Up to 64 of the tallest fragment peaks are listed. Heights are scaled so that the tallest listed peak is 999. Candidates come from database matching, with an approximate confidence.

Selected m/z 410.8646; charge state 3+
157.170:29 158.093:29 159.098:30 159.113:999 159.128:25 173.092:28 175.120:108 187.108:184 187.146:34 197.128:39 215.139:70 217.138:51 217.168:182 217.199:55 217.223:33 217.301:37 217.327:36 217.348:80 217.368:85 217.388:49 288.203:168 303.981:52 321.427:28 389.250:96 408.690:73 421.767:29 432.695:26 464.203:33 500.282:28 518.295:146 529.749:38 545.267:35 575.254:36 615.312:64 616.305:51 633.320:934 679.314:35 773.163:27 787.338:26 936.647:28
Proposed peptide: ATIEHEM(ox)DLR
Certainty: 90%
Modified residues: oxidation on M7
Molecular formula: C50H83N15O19S
Calculated mass: 1229.5710 Da
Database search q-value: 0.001
Protein: ATPase family AAA domain containing 3 (atad3, Q6NZU8)
Measured neutral mass: 1229.572 Da
Order not shown by the fragments: A1-T2, I3-E4, E6-D8
Identified fragments:
| m/z | ion |
|---|---|
| 158.09 | y1-NH3 |
| 173.09 | b2 |
| 175.12 | y1 |
| 288.20 | y2 |
| 408.69 | y6²⁺ |
| 464.20 | y7-H2O²⁺ |
| 529.75 | y8²⁺ |
| 615.31 | y5-CH4SO |
| 679.31 | y5 |

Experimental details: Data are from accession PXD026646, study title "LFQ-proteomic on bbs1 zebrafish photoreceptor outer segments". organism=Danio rerio. Experimental condition: material: photoreceptor outer segments (retina); genotype: wild type sibling; time: adult, 5 months; extract: sucrose gradient enriched outer segments. The protease here was trypsin. Note that the data were acquired on Q Exactive HF with HCD fragmentation.